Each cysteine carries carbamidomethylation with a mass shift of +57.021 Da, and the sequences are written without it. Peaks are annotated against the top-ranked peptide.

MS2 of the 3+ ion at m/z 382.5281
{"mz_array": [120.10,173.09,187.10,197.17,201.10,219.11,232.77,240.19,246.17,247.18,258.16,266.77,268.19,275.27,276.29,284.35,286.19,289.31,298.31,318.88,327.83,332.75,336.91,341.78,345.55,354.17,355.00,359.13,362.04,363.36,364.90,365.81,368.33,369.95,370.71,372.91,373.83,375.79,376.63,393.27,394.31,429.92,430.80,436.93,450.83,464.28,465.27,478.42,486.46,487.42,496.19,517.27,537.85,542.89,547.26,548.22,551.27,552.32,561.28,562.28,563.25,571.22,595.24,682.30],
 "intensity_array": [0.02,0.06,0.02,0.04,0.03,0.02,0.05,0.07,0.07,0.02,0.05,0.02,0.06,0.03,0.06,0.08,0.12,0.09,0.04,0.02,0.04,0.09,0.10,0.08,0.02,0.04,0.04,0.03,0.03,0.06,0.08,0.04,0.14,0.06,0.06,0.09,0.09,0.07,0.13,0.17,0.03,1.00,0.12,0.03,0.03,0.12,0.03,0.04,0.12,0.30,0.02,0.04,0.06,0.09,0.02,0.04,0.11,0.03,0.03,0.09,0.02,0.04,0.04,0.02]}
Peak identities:
246.17  y2 +AR
393.27  y3 +F
464.28  y4 +A
551.27  y5 +S
487.42  y9(2+)
173.09  b2 +AT
496.19  b5 +AHD
595.24  b6 +V
682.30  b7 +S
486.46  b10(2+) +AFA
289.31  b6-H2O(2+)
332.75  b7-H2O(2+)
368.33  b8-H2O(2+)
376.63  prec-H2O(3+)
120.10  immonium F
394.31  y3 13C
465.27  y4 13C
552.32  y5 13C
Proposed peptides:
* ATAHDVSAFAR: confident, 99%
Chemical formula: C49H76N16O16; Mass error: -0.0 ppm; Intensity explained: 33%; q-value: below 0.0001; Order taken from the database: A1-T2, A3-D5

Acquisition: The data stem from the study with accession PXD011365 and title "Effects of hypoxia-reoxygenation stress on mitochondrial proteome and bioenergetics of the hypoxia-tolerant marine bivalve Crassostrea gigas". Sampled organism(s): Magallana gigas. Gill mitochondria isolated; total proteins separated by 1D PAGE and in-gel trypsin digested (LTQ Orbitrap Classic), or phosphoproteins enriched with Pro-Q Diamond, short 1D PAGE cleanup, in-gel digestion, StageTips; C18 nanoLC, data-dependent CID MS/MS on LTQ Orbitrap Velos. Sample details: material: gill mitochondria; extract: phosphoprotein-enriched mitochondrial proteins. Proteolysis: trypsin. Fragment tolerance: 0.5 m/z.